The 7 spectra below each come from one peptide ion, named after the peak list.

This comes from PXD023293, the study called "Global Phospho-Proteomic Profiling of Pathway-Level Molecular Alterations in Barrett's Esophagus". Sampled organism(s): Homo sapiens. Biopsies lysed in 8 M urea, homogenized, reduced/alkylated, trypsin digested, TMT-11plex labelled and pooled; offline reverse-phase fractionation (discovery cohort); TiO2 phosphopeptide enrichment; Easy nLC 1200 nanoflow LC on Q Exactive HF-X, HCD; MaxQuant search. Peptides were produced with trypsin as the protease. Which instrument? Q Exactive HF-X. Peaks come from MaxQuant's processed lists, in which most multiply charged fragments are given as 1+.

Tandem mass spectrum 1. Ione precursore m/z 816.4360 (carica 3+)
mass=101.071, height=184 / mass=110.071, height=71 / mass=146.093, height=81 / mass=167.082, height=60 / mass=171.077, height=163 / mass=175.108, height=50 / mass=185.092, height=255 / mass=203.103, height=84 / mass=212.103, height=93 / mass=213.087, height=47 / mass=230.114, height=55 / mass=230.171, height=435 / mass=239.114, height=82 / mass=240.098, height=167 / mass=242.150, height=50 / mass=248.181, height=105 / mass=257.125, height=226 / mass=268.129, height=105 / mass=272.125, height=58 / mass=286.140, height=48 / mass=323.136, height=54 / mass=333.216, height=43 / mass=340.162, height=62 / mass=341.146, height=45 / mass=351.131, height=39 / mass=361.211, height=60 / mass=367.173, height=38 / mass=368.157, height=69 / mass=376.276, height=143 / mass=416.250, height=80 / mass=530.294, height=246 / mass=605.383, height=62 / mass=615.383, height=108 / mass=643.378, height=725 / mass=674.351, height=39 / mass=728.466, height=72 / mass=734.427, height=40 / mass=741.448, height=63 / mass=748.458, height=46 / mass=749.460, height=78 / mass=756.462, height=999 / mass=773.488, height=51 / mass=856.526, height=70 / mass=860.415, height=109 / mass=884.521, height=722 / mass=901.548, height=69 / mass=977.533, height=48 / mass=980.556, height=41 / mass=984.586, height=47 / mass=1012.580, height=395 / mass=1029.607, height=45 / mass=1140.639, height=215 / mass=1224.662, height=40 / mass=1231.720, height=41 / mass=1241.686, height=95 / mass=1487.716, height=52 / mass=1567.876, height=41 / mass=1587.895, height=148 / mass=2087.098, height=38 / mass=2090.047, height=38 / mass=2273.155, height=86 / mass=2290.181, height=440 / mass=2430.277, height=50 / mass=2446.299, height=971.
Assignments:
  376.28 y1
  605.38 y3
  734.43 y4
  1231.72 y8
  1587.90 y11
  2087.10 y16
  361.21 b1
  674.35 b4
  860.42 b6
  1487.72 b11
  333.22 a1
  101.07 imm(Q)
  230.17 tag ion
Putative peptide: (tmt)-MQANADQVERDILETQK(tmt)
Confidence in the match: 0.90
Source protein: Envoplakin (EVPL, Q92817)
Organism: Homo sapiens
Stretches of unproven order: Q2-N4, A5-D6, Q7-E9, R10-D11, T15-Q16

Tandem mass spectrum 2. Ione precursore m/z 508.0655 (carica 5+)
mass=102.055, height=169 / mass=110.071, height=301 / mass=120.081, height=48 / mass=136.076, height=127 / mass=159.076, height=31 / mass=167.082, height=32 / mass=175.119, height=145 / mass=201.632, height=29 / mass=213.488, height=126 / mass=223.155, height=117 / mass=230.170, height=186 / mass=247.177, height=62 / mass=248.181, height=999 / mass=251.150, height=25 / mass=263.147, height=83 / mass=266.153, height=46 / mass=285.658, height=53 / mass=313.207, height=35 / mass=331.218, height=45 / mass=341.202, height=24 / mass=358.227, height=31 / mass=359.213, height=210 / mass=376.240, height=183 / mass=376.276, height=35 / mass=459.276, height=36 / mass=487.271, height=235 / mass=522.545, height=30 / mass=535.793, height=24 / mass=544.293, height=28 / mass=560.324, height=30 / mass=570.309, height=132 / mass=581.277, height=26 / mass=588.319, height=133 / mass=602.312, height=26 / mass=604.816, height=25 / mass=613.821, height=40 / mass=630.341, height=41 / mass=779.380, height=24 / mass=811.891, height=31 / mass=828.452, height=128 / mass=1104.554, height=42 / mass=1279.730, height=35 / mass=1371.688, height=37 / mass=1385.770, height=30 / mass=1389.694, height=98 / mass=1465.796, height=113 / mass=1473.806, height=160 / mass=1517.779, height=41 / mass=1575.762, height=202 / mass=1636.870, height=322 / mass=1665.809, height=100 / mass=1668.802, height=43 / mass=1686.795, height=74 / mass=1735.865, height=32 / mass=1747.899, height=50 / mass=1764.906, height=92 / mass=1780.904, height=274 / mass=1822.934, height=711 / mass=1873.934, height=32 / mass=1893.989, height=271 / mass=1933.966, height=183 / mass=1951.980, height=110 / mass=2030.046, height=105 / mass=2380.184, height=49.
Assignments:
  175.12 y1
  331.22 y2
  201.63 y3(2+)
  266.15 y4(2+)
  630.34 b3
  1517.78 b9
  313.21 y2-18
  1473.81 y10-18
  102.06 imm(E)
  136.08 imm(Y)
  230.17 tag ion
Putative peptide: (tmt)-REDC(cam)SPADK(tmt)PYIDEARR
Confidence in the match: 0.90
Source protein: Carboxymethylenebutenolidase homolog (CMBL, Q96DG6)
Organism: Homo sapiens
Stretches of unproven order: R1-D3, C4-K9, P10-D13

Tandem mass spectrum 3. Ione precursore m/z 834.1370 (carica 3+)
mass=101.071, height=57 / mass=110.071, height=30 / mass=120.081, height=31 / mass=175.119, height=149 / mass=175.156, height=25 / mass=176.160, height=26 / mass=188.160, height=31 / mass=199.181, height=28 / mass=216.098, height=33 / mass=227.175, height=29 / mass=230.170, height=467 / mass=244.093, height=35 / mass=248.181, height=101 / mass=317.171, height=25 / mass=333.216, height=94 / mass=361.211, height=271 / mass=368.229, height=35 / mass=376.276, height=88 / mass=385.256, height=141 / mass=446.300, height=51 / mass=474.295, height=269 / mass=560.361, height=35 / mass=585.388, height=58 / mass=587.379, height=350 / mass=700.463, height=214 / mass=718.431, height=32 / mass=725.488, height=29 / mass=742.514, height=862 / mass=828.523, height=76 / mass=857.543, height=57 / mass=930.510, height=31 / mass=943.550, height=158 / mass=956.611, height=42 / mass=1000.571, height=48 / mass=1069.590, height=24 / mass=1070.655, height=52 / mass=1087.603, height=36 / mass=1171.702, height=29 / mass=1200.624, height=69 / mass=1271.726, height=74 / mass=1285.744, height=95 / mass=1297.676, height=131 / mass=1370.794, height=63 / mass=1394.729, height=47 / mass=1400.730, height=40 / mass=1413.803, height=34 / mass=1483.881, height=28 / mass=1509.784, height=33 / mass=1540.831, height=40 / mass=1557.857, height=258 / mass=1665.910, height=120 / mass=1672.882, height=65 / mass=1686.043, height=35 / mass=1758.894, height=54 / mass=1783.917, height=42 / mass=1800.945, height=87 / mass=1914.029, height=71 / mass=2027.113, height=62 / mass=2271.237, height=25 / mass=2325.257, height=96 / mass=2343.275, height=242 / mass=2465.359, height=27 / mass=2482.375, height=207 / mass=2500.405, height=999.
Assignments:
  175.12 y1
  385.26 y3
  742.51 y4
  857.54 y5
  956.61 y6
  1070.66 y7
  1171.70 y8
  1285.74 y9
  1413.80 y10
  1557.86 y12
  1672.88 y13
  1800.95 y14
  1914.03 y15
  2027.11 y16
  361.21 b1
  474.30 b2
  587.38 b3
  700.46 b4
  828.52 b5
  943.55 b6
  1000.57 b7
  1087.60 b8
  1758.89 b14
  368.23 y3-17
  725.49 y4-17
  1540.83 y12-17
  1783.92 y14-17
  1069.59 b8-18
  333.22 a1
  446.30 a2
  2500.41 parent
  199.18 internal-IL-28
  216.10 internal-SQ
  227.18 internal-IL
  244.09 internal-QD
  101.07 imm(Q)
  230.17 tag ion
Putative peptide: (tmt)-MILIQDGSQNTNVDK(tmt)PLR
Confidence in the match: 0.99
Source protein: Far upstream element-binding protein 2 (KHSRP, Q92945)
Organism: Homo sapiens
Stretches of unproven order: P16-L17

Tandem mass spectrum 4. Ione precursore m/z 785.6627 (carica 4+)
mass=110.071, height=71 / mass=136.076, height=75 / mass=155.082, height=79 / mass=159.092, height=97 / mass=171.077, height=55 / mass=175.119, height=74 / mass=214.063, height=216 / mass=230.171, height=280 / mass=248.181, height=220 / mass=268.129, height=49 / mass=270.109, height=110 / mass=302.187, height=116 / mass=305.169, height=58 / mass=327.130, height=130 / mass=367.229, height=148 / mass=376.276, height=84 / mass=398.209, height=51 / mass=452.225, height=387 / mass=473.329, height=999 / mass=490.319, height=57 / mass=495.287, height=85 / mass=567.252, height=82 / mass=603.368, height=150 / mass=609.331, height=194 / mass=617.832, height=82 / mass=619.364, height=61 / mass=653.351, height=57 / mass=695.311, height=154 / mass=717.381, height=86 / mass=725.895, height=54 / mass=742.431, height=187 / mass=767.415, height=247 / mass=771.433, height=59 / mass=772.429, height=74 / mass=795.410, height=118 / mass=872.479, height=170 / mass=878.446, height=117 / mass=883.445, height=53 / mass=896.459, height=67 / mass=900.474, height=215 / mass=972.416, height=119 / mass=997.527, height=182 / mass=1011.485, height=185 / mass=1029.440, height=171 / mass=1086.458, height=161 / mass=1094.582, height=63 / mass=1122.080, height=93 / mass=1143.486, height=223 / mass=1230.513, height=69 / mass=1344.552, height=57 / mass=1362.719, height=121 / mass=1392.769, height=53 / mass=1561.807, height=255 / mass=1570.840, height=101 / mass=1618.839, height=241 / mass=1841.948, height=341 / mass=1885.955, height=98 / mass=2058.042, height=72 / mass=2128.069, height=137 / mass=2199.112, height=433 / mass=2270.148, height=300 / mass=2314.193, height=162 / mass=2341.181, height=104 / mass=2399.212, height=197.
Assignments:
  376.28 y1
  473.33 y2
  742.43 y5
  771.43 b4
  900.47 b5
  997.53 b6
  1094.58 b7
  1841.95 b14
  2128.07 b17
  2199.11 b18
  2270.15 b19
  2341.18 b20
  883.45 b5-17
  872.48 a5
  270.11 internal-PGD
  327.13 internal-GPGD
  230.17 tag ion
Putative peptide: (tmt)-QRQEEPPPGPQRPDQSAAAAGPGDPK(tmt)
Confidence in the match: 0.90
Source protein: Telomerase RNA component interacting RNase (TRIR, Q9BQ61)
Organism: Homo sapiens
Stretches of unproven order: Q1-E4, P8-D14, Q15-A17, P22-D24

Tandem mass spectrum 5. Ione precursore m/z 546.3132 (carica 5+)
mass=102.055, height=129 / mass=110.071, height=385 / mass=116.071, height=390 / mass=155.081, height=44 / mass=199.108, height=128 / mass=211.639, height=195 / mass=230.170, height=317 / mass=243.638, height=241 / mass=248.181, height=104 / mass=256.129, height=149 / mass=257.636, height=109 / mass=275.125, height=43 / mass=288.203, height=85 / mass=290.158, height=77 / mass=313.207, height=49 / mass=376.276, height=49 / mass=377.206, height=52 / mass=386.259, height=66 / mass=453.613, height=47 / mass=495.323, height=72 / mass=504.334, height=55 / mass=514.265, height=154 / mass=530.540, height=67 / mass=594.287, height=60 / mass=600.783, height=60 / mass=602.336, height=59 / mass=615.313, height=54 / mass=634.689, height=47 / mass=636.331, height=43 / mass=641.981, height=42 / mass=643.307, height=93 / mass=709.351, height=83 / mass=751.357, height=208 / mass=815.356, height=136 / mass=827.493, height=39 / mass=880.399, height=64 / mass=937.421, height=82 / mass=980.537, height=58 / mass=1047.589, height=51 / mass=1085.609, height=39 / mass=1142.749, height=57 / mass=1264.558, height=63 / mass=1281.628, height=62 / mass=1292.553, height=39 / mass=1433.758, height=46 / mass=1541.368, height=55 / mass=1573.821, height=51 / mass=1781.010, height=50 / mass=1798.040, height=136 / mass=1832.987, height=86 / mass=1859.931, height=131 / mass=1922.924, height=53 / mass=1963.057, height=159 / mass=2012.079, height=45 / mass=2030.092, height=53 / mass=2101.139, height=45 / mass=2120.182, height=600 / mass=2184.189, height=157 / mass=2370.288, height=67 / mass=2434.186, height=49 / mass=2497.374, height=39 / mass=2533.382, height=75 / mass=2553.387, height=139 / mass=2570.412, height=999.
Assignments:
  376.28 y1
  504.33 y2
  2030.09 y13
  2101.14 y14
  827.49 b5
  1798.04 b11
  2012.08 y13-18
  1781.01 b11-17
  102.06 imm(E)
  230.17 tag ion
Putative peptide: (tmt)-RLQAEAEEQK(tmt)RPAEEQK(tmt)
Confidence in the match: 0.90
Source protein: LIM domain only protein 7 (LMO7, Q8WWI1)
Organism: Homo sapiens
Stretches of unproven order: R1-Q3, A6-R11, P12-E15

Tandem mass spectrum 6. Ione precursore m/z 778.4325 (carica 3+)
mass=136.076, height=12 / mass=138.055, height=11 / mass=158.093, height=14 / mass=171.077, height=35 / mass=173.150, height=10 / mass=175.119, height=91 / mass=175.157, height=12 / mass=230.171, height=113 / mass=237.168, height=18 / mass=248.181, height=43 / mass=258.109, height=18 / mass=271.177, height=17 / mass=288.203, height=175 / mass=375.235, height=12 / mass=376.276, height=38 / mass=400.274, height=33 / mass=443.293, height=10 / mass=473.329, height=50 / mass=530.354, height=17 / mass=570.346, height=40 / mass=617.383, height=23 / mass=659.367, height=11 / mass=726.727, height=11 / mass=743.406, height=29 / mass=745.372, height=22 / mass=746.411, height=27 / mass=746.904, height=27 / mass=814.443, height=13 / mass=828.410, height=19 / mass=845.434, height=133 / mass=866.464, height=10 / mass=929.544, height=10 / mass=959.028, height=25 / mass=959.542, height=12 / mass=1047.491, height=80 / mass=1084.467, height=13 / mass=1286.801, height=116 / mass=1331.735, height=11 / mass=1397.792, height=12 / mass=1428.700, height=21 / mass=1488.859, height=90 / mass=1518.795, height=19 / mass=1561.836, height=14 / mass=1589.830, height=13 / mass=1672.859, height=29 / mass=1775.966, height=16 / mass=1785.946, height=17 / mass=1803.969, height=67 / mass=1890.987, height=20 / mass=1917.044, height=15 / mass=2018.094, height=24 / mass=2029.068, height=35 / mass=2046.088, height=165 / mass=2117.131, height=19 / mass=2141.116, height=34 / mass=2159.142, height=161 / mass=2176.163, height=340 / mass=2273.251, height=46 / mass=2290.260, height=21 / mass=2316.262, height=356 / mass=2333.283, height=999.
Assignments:
  175.12 y1
  288.20 y2
  929.54 y8
  1286.80 y9
  1488.86 y11
  1890.99 y15
  443.29 b2
  659.37 b4
  845.43 b6
  1047.49 b8
  1518.80 b10
  1589.83 b11
  1803.97 b13
  1917.04 b14
  959.03 b14(2+)
  2046.09 b15
  158.09 y1-17
  271.18 y2-17
  828.41 b6-17
  1672.86 b12-18
  1785.95 b13-18
  2029.07 b15-17
  1561.84 a11
  1775.97 a13
  2018.09 a15
  2333.28 parent
  230.17 tag ion
Putative peptide: (tmt)-GRSEADSDK(tmt)NATILELR
Confidence in the match: 0.99
Source protein: Desmoplakin (DSP, P15924)
Organism: Homo sapiens
Stretches of unproven order: G1-R2, S3-E4, A5-D6, S7-D8, T12-I13

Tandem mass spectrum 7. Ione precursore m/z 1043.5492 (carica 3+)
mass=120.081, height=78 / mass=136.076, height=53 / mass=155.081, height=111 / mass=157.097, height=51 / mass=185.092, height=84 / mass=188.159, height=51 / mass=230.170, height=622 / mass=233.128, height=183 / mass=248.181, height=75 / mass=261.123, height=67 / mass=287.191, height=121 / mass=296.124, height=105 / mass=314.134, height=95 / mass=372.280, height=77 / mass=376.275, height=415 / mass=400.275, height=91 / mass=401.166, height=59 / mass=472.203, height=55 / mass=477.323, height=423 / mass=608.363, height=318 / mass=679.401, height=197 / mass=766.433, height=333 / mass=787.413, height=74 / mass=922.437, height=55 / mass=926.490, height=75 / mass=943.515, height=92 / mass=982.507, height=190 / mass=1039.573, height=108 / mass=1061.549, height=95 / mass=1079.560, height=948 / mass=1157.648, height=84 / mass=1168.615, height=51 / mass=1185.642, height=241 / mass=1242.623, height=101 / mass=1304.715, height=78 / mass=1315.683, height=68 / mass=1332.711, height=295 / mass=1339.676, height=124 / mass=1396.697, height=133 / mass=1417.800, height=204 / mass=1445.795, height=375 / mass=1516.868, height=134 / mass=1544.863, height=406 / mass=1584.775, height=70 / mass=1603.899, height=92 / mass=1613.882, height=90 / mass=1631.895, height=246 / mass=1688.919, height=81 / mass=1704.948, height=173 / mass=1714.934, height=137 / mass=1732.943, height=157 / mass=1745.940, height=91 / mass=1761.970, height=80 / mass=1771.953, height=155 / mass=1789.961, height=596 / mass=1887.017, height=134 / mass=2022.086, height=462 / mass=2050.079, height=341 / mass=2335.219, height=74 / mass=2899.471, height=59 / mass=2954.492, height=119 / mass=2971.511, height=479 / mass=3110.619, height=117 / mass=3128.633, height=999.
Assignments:
  376.28 y1
  477.32 y2
  608.36 y3
  679.40 y4
  766.43 y5
  982.51 y7
  1079.56 y8
  1242.62 y9
  1339.68 y10
  1396.70 y11
  1584.78 y13
  287.19 b1
  400.28 b2
  787.41 b6
  943.52 b7
  1185.64 b9
  1332.71 b10
  1445.80 b11
  1544.86 b12
  1631.90 b13
  1732.94 b14
  1789.96 b15
  1887.02 b16
  2050.08 b17
  1061.55 y8-18
  926.49 b7-17
  1039.57 b8-17
  1168.62 b9-17
  1315.68 b10-17
  1613.88 b13-18
  1714.93 b14-18
  1771.95 b15-18
  372.28 a2
  1157.65 a9
  1304.72 a10
  1417.80 a11
  1516.87 a12
  1603.90 a13
  1704.95 a14
  1761.97 a15
  2022.09 a17
  3128.63 parent
  155.08 internal-GP
  157.10 internal-PS-28
  185.09 internal-PS
  233.13 internal-PY-28
  261.12 internal-PY
  296.12 internal-PSE-18
  314.13 internal-PSE
  401.17 internal-PSES
  472.20 internal-PSESA
  120.08 imm(F)
  136.08 imm(Y)
  230.17 tag ion
Putative peptide: (tmt)-GLGSNERLEFIVSTGPYPSESAMTK(tmt)
Confidence in the match: 0.99
Source protein: Protein-glutamine gamma-glutamyltransferase E (TGM3, Q08188)
Organism: Homo sapiens
Stretches of unproven order: G3-E6, L8-E9, S19-E20